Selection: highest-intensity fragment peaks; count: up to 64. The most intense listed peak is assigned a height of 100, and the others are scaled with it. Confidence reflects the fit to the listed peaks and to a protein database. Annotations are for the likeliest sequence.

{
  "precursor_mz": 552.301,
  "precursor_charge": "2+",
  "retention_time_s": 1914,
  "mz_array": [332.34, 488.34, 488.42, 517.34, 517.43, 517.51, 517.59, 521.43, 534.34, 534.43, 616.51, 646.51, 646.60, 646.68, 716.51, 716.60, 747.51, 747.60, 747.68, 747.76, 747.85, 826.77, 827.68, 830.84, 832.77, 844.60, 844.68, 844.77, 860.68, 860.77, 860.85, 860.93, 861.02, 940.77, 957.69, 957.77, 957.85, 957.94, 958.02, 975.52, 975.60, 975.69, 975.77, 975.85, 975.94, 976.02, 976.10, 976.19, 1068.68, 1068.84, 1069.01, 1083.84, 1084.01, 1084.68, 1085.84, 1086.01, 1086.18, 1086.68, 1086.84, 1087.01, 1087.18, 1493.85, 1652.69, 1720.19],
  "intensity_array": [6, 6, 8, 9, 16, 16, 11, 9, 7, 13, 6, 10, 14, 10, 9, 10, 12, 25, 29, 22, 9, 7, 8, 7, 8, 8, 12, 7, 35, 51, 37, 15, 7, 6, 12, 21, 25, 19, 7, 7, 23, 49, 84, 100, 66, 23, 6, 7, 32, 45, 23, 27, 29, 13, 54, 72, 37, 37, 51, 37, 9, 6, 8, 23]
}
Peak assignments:
488.42  y8 2+
517.51  y4
646.60  y5
716.60  b6
747.68  y6
826.77  b7-H2O
827.68  b7-NH3
844.68  b7
860.77  y7
940.77  b8-NH3
957.85  b8
975.85  y8
Proposed sequence: KDLTEEQIK (prob. 90%)
PTMs: none; Chemical formula: C47H82N12O18; Explained intensity: 20%; Cleavages seen: 8 of 8; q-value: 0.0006

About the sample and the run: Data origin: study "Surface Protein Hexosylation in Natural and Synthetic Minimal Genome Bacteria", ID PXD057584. Species in the dataset: Mycoplasmoides genitalium G37 and Mycoplasma mycoides subsp. capri str. GM12. Sample conditions: strain: JCVI-Syn3A; material: membrane-enriched cell fraction; genotype: synthetic minimal genome; medium: SP4 medium with 3 mg/mL maltose; time: stationary phase; extract: trypsin/Lys-C digest, C18 cleanup. Protein digestion was performed with trypsin. Measured on LTQ Orbitrap Velos Pro. Fragment masses are of low resolution, good to about 0.5 m/z.